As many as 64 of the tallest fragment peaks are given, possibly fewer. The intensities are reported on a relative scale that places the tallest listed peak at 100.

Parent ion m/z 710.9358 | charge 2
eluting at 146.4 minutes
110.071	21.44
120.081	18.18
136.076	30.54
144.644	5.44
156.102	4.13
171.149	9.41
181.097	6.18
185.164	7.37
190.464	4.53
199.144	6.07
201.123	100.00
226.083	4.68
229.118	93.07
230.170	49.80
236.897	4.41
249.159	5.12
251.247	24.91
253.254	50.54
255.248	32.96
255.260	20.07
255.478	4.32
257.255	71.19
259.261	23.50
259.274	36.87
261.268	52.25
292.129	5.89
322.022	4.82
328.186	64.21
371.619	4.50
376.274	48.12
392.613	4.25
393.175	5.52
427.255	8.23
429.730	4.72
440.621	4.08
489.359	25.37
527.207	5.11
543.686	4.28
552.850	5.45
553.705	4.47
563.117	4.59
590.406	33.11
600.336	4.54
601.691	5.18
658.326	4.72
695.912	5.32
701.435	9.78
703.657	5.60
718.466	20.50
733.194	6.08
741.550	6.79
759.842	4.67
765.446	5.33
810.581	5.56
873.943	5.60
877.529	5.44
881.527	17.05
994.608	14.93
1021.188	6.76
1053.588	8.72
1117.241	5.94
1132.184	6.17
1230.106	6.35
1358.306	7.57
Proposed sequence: DIVVLYQTLK(tmt) (almost certain, 99%)
Modifications: a TMT 6/10/11-plex tag on K10; Mass error: +2.1 ppm; Share of listed intensity explained: 50%; Protein: 26S proteasome non-ATPase regulatory subunit 8 (MGAL_10B056251, A0A8B6CYZ6); Residues: 6-15; Protein's organism: Mytilus galloprovincialis; Neutral mass: 1419.857 Da
Labelled peaks:
y1 376.274
y2 489.359
y3 590.406
y4 718.466
y5 881.527
y6 994.608
b2 229.118
b3 328.186
b4 427.255
y4-NH3 701.435
a2 201.123
internal VV-CO 171.149
internal VV 199.144
internal YQ 292.129
internal YQT 393.175
immonium Y 136.076
intact tag 230.170

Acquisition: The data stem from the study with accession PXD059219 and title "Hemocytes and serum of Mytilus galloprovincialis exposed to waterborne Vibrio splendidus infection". Sample organism: Mytilus galloprovincialis. Sample conditions: run type: fraction series; material: hemocytes; tmt mix: 5 control and 5 Vibrio splendidus infected pools; fraction: high pH fraction 5. The protease used was trypsin. The mass spectrometer was LTQ Orbitrap Elite.